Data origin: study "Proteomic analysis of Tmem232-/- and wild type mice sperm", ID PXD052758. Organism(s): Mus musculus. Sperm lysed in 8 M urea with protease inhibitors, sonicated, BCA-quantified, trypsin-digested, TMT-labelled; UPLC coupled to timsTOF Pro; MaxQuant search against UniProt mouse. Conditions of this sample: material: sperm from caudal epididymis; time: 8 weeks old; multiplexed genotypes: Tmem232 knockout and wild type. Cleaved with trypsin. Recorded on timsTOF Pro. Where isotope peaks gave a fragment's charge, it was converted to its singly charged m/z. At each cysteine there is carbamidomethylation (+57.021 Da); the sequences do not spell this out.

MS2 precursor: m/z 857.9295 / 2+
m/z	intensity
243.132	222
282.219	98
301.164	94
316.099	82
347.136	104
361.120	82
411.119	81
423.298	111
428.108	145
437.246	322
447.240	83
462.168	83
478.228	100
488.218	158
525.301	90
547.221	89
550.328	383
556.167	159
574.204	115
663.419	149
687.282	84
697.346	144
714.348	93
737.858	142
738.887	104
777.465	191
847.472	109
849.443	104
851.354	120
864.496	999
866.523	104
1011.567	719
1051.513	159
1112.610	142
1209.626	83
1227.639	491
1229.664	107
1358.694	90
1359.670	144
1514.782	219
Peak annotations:
b2+	243.132
internal-NMD	361.120
y3+	437.246
internal-NMDT	462.168
b4+	488.218
y4+	550.328
y5+	663.419
y6+	777.465
y7-NH3+	847.472
b7+	851.354
y7+	864.496
y8+	1011.567
y9+	1112.610
y10-H2O+	1209.626
y10+	1227.639
y11+	1358.694
Proposed sequence: IENMDTFSNLLYVR, probability 99%
Mods: none
Molecular formula: C76H119N19O24S
Calculated mass: 1713.8396 Da
Matched intensity: 61%
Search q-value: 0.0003
Taxon: Mus musculus
Neutral mass: 1713.844 Da
Order not fixed by the main ion series: I1-E2, Y12-R14